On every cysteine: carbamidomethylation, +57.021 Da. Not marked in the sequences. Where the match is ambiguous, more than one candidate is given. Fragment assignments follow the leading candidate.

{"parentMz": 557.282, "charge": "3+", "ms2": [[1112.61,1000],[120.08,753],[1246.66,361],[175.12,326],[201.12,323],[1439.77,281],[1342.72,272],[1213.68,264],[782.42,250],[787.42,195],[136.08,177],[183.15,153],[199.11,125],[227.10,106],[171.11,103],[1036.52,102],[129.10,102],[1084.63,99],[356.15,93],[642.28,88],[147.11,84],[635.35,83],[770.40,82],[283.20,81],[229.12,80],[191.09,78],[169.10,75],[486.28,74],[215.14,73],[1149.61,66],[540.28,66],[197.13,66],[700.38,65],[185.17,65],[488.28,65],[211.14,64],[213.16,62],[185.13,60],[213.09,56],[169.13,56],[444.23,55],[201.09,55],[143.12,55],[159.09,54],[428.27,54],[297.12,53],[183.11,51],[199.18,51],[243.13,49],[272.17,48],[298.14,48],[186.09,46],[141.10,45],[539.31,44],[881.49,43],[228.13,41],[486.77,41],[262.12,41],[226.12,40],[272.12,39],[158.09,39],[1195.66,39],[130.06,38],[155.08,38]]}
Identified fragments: y1 (147.11), y4 (488.28), y5 (635.35), y6 (782.42), y7 (881.49), b2 (171.11), b6 (642.28), y1-H2O (129.10), a2 (143.12), F immonium (120.08)
Proposed sequence: VANDQNFVFFNNLK
Confidence: 99%
Could also be: none
Formula: C77H112N20O22
Calculated monoisotopic mass: 1668.8260 Da
Matched intensity: 21%
Cleavages seen: 7 of 13
Measured neutral mass: 1668.824 Da
Order not shown by the fragments: V1-A2, N3-N6, N11-L13

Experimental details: Species of origin: Streptomyces rimosus subsp. rimosus. Sample details: material: cells. Proteins were digested with trypsin. The measurements were made on Q Exactive HF. Fragment m/z values are singly charged equivalents where a charge could be assigned, and as recorded otherwise.